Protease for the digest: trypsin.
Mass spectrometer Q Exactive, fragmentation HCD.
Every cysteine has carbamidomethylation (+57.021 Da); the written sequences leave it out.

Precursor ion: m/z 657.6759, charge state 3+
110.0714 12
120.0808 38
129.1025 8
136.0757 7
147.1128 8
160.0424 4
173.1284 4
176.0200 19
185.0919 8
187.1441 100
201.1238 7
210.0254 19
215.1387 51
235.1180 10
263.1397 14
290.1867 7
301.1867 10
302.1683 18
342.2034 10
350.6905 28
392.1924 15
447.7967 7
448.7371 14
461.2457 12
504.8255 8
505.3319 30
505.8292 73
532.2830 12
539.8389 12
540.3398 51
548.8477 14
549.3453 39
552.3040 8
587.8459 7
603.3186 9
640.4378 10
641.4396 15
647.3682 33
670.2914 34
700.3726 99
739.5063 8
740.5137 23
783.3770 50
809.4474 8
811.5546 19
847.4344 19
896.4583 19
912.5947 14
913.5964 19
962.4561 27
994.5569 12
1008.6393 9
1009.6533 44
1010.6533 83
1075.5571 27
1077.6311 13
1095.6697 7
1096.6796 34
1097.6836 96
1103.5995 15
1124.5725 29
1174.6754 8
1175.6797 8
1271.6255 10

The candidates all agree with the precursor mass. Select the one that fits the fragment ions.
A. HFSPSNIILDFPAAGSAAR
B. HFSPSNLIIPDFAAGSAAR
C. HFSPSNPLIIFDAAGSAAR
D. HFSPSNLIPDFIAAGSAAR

Which one? A, HFSPSNIILDFPAAGSAAR. Matched ions (b and y): 17 for A, 12 for B, 6 for C and 11 for D.

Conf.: near certain, 99%
Peak assignments: y5 at 461.25 | y6 at 532.28 | y7 at 603.32 | y7²⁺ at 302.17 | y8 at 700.37 | y8²⁺ at 350.69 | y9 at 847.43 | y10 at 962.46 | y11 at 1075.56 | b4²⁺ at 235.12 | b6 at 670.29 | b7 at 783.38 | b7²⁺ at 392.19 | b8 at 896.46 | b8²⁺ at 448.74 | b10 at 1124.57 | b11 at 1271.63 | internal ILD at 342.20 | immonium H at 110.07 | immonium F at 120.08